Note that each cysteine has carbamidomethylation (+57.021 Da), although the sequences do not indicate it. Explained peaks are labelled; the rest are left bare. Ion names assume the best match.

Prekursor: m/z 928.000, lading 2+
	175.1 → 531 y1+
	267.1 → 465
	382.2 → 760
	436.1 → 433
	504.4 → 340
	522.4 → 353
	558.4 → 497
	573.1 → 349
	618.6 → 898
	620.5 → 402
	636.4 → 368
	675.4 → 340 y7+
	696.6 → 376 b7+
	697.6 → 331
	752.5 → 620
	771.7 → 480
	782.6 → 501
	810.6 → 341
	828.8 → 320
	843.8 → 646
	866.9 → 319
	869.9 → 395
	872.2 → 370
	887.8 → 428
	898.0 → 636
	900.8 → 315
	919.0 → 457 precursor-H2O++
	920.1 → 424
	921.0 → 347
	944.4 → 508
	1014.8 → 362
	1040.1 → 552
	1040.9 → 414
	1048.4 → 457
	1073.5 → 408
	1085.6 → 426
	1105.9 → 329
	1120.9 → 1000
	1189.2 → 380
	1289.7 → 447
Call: LGPLSVEIQDKDSAVGAR
Reliability: toss-up, 60%
Also possible: something unlisted - toss-up, 40%
Observed mass: 1853.985 Da

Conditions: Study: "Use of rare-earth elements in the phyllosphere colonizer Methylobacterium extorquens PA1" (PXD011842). Species sampled: Methylorubrum extorquens PA1. Recorded for this sample: strain: PA1; material: bacterial cells. Digestion of the proteins employed trypsin. Mass spectrometer Orbitrap Fusion, fragmentation HCD. Fragment m/z values are accurate only to about 0.5.